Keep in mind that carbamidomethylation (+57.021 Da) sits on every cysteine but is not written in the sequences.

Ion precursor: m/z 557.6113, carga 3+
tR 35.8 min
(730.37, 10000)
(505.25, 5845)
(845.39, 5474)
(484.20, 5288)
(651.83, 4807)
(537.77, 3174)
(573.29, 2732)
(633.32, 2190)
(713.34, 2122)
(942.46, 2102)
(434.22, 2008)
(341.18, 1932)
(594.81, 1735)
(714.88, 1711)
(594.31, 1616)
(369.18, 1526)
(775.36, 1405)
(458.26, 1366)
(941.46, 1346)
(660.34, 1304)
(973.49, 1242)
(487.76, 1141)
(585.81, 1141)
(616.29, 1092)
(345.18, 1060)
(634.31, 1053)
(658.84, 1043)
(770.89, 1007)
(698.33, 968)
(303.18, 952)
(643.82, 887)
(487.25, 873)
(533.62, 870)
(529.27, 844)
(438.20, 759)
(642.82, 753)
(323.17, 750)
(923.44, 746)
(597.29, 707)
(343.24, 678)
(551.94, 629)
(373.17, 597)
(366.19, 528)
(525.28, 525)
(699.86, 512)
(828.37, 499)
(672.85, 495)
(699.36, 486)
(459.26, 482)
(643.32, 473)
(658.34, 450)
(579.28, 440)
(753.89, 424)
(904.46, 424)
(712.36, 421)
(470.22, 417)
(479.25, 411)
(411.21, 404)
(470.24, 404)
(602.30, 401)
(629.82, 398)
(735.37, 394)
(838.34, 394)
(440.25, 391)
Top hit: [Glu->pyro-Glu]-ESGIDITKDPQAMQR
P(correct): 0.35
Competing matches: [Glu->pyro-Glu]-ESGLDITKDPQAMQR (confidence 0.35); another sequence or form (confidence 0.30)
Leucine and isoleucine cannot be told apart here.
Neutral mass: 1669.812 Da
Assignments for the first candidate: 303.18 y2 | 341.18 a4 | 343.24 ITK internal | 345.18 TKD internal | 369.18 b4 | 373.17 SGID internal | 434.22 y3 | 458.26 DITK internal | 484.20 b5 | 487.25 y8 2+ | 505.25 y4 | 537.77 y9 2+ | 551.94 parent-NH3 3+ | 579.28 b6-H2O | 585.81 y10-NH3 2+ | 594.31 y10 2+ | 594.81 y10 2+ iso1 | 597.29 b6 | 616.29 y5-NH3 | 633.32 y5 | 642.82 y11-H2O 2+ | 643.32 y11-NH3 2+ | 651.83 y11 2+ | 698.33 b7 | 699.36 y12-H2O 2+ | 699.86 y12-NH3 2+ | 713.34 y6-NH3 | 730.37 y6 | 828.37 y7-NH3 | 845.39 y7 | 923.44 b9-H2O | 941.46 b9 | 973.49 y8

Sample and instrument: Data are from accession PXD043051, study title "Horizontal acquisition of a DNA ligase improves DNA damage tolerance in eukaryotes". The sample comes from Adineta vaga. Sample conditions: material: whole animal soluble protein extract. Digestion protease: trypsin. The instrument was timsTOF Pro.